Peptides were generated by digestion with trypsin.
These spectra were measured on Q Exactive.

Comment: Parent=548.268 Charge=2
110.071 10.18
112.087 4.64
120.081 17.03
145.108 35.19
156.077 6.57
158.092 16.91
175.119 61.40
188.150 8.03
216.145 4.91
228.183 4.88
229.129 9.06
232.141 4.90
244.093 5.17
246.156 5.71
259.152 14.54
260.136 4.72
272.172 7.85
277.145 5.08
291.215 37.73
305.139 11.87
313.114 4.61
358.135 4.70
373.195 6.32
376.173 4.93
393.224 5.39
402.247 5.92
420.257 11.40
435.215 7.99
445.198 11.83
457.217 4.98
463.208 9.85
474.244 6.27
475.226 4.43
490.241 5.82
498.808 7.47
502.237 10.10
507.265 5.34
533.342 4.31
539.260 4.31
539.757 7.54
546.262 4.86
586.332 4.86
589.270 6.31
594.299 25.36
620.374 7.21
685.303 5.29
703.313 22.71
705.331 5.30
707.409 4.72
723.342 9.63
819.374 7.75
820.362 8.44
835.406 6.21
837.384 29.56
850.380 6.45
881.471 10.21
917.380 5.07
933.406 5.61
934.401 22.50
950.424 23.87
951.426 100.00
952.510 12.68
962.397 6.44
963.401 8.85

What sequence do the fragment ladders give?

The precursor's neutral mass is 1094.521 Da, given m/z 548.268 and charge 2+.

y series, C-terminal end first, starting from the mass of water plus a proton (19.018):
y1 175.119: +156.101 = R
y2 246.156: +71.037 = A
y3 393.224: +147.068 = F
y4 507.265: +114.041 = N
y5 594.299: +87.034 = S
y6 723.342: +129.043 = E
y7 837.384: +114.042 = N
Last y ion to MH+: 258.14 = N with the terminal +144.10

Reading the b ions from the N-terminus, with a proton (1.007) as the start:
b1 259.152: +258.145 = N with the terminal +144.10
b2 373.195: +114.043 = N
b3 502.237: +129.042 = E
b4 589.270: +87.033 = S
b5 703.313: +114.043 = N
b6 850.380: +147.067 = F
Subtract the last b ion from the whole peptide (MH+, less water): 227.14 = possibly A + R, or L/I + N, or Q + V

Peptide match [+144.1021]-NNESNFAR; calc. mass 1094.523 Da.

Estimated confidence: near certain
Ions assigned: y1 175.12, y2 246.16, y3 393.22, y4 507.27, y5 594.30, y6 723.34, y7 837.38, b1 259.15, b2 373.20, b3 502.24, b4 589.27, b5 703.31, b6 850.38, y1-NH3 158.09, y2-NH3 229.13, y4-NH3 490.24, y6-H2O 705.33, y7-H2O 819.37, y7-NH3 820.36, b5-H2O 685.30, a3 474.24, prec-H2O(2+) 539.26, prec-NH3(2+) 539.76, imm(R-NH3) 112.09, imm(F) 120.08, intact tag 145.11